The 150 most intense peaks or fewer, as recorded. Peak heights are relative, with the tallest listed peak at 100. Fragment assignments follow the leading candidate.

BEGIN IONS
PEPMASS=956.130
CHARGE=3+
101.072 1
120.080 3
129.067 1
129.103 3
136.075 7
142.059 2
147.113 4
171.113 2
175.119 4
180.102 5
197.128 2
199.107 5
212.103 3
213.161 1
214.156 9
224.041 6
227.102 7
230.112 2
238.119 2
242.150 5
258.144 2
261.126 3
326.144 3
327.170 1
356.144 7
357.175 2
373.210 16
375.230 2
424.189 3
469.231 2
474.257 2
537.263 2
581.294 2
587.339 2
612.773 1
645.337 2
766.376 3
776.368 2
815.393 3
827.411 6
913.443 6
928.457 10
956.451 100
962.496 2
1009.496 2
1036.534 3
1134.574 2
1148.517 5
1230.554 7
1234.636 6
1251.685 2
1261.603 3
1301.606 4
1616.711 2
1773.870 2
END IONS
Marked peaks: 101.072 -> a1+ | 129.103 -> y1-H2O+ | 147.113 -> y1+ | 214.156 -> a2+ | 242.150 -> b2+ | 258.144 -> y2-H2O+ | 373.210 -> y3+ | 474.257 -> y4+ | 581.294 -> b5+ | 587.339 -> y5+ | 815.393 -> y7-H2O+ | 913.443 -> y24+++ | 1036.534 -> b9+ | 1148.517 -> y10+ | 1234.636 -> b11+ | 1261.603 -> y11+
Assignment: QLLQ[-17.0265]DLGREPTP[+15.9949]EEIAEDMDLTPEK
Estimated confidence: 30%

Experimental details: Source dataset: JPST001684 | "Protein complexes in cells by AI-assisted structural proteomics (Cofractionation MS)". Sample source (organism): Bacillus subtilis subsp. subtilis str. 168. The digesting enzyme was trypsin. Instrument: Q Exactive.